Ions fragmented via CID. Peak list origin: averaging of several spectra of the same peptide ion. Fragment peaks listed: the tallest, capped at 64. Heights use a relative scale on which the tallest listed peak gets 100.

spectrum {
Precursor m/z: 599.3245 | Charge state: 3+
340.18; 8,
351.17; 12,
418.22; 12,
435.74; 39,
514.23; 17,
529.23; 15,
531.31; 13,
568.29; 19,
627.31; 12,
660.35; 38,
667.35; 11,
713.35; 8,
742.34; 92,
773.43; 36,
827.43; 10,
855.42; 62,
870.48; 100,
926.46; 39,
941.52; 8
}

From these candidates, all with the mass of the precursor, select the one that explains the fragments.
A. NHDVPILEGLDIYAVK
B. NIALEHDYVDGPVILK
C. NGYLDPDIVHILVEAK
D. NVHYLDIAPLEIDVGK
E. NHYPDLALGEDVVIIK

Best fit: D

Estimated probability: 99%
Fragment ions: 418.22 -> y4, 531.31 -> y5, 660.35 -> y6, 773.43 -> y7, 870.48 -> y8, 435.74 -> y8^2, 941.52 -> y9, 351.17 -> b3, 514.23 -> b4, 627.31 -> b5, 742.34 -> b6, 855.42 -> b7, 926.46 -> b8, 827.43 -> a7, 340.18 -> int. PLE, 529.23 -> int. HYLD, 568.29 -> int. PLEID, 667.35 -> int. PLEIDV